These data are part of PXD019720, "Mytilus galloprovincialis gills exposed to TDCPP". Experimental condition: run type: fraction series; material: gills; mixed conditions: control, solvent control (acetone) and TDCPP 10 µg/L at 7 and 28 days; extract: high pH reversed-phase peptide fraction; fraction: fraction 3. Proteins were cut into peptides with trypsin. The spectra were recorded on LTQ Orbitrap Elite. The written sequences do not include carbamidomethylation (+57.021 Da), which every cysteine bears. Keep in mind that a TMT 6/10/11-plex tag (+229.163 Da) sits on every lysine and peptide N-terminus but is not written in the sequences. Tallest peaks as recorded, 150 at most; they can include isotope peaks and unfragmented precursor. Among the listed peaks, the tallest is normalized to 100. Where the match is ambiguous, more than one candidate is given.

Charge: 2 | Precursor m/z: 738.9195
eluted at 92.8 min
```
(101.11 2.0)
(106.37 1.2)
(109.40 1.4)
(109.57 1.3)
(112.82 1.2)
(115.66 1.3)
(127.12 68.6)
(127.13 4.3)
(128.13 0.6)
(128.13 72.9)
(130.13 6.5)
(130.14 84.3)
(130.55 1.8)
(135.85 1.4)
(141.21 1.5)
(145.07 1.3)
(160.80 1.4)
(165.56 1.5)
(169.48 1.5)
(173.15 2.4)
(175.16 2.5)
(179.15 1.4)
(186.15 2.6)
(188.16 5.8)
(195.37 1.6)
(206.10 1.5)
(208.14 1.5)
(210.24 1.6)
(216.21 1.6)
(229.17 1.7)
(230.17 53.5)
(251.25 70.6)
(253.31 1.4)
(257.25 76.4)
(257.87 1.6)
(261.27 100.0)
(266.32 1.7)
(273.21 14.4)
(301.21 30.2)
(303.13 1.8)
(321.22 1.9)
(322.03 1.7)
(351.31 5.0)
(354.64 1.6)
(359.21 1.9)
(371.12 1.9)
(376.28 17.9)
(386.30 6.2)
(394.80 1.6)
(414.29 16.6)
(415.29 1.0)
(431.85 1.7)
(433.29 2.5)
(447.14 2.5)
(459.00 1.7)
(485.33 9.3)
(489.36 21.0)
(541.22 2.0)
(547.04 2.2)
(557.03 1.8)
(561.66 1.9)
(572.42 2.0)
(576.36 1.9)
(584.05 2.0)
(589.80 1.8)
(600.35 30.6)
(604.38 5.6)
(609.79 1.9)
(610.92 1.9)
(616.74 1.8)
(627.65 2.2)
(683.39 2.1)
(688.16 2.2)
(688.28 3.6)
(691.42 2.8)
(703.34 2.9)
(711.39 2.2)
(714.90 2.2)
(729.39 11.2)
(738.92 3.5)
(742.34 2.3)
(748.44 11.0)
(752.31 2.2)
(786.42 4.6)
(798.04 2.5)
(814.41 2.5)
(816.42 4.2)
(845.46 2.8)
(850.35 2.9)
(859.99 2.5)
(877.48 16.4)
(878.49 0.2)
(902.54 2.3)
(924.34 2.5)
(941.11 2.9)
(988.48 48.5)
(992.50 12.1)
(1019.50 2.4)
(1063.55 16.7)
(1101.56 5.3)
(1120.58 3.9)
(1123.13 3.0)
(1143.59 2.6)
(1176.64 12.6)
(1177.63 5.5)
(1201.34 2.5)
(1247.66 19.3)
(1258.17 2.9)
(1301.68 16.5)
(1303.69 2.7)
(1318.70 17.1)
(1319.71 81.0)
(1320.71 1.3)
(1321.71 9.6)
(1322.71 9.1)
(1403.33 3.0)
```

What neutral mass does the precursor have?
Evaluating 2 × (m/z − 1.00728) gives 1475.824 Da.

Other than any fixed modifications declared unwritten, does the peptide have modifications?
No, none.

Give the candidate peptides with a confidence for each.
ALADEGSDIK (prob. 0.99)

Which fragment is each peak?
127.12 reporter
127.13 reporter
128.13 reporter
128.13 reporter
130.13 reporter
130.14 reporter
230.17 cleaved tag
273.21 a1
301.21 b1
376.28 y1
386.30 a2
414.29 b2
415.29 b2 13C
485.33 b3
489.36 y2
600.35 b4
604.38 y3
691.42 y4
711.39 b5-H2O
729.39 b5
748.44 y5
786.42 b6
877.48 y6
878.49 y6 13C
988.48 b8
992.50 y7
1063.55 y8
1101.56 b9
1176.64 y9

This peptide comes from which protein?
Protein disulfide-isomerase (MGAL_10B011470, A0A8B6EJ02), residues 68 to 77 (shared; other genes: 1).

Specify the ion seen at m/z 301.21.
That's b1 at m/z 301.21, in other words the first residue (A), charge 1+.

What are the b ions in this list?
b1, b2, b3, b4, b5, b6, b8 and b9.